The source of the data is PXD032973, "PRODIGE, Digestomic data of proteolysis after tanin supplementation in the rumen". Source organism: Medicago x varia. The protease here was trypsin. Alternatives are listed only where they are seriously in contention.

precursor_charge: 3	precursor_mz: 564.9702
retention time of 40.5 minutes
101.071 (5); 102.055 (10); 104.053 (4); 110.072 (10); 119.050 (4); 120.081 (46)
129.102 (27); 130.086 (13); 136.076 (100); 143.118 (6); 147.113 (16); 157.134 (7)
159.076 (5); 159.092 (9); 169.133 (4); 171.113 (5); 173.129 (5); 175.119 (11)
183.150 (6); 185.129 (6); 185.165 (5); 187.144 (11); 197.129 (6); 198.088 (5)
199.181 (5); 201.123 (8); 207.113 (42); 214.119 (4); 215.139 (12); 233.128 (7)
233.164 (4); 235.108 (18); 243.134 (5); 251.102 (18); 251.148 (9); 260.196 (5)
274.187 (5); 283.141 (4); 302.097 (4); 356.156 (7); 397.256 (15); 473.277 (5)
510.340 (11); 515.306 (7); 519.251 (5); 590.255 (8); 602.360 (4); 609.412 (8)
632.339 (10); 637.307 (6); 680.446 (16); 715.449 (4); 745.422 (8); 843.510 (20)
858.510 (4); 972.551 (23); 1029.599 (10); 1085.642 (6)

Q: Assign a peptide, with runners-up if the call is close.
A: YAGTGSAIEYAVLHLK - almost certain, 99%

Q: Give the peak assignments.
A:
mz,ion
136.08,imm. Y
207.11,a2
129.10,y1-18
972.55,y8
843.51,y7
235.11,b2
147.11,y1
680.45,y6
397.26,y3
130.09,y1-17
215.14,internal IE-28
510.34,y4
110.07,imm. H
102.06,imm. E
251.15,internal LH
609.41,y5
590.26,b7-18
157.13,internal AI-28
143.12,internal AV-28
185.13,internal AI
1085.64,y9
260.20,y2
159.08,internal GT
171.11,internal AV
243.13,internal IE

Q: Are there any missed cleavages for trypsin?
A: No missed cleavages.

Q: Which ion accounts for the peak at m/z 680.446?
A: The peak at m/z 680.446 is the ion y6, which here means the last 6 residues (AVLHLK), charge 1+.